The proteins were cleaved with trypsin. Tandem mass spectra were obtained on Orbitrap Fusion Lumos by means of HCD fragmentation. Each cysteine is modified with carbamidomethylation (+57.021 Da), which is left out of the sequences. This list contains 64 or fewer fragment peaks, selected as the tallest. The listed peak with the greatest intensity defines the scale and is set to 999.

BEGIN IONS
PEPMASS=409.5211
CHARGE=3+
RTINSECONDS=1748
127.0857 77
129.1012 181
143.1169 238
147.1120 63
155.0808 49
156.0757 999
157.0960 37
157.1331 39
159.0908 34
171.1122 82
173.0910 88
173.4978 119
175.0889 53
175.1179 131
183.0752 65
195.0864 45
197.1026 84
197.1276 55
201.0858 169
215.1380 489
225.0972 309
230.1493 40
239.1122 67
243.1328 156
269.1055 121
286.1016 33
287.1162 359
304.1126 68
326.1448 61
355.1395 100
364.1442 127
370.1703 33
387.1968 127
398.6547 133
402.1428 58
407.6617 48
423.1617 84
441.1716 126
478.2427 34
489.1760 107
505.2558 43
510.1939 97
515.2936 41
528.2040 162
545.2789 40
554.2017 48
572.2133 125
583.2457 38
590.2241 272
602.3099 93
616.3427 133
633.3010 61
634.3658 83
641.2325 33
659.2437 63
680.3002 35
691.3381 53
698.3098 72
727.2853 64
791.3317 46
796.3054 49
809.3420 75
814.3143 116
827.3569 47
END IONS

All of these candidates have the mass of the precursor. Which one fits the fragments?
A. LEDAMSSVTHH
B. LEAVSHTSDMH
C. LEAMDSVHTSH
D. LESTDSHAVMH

Choose B, LEAVSHTSDMH.

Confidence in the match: 99%
What each peak is: 156.0757: y1 | 287.1162: y2 | 402.1428: y3 | 489.1760: y4 | 590.2241: y5 | 727.2853: y6 | 364.1442: y6++ | 814.3143: y7 | 407.6617: y7++ | 243.1328: b2 | 269.1055: y2-H2O | 572.2133: y5-H2O | 355.1395: y6-H2O++ | 796.3054: y7-H2O | 398.6547: y7-H2O++ | 215.1380: a2 | 143.1169: internal AV-CO | 171.1122: internal AV | 173.0910: internal EA-CO | 183.0752: internal EA-H2O | 197.1026: internal SH-CO | 201.0858: internal EA | 225.0972: internal SH | 239.1122: internal HT | 286.1016: internal TSD-H2O | 304.1126: internal TSD | 326.1448: internal SHT | 441.1716: internal HTSD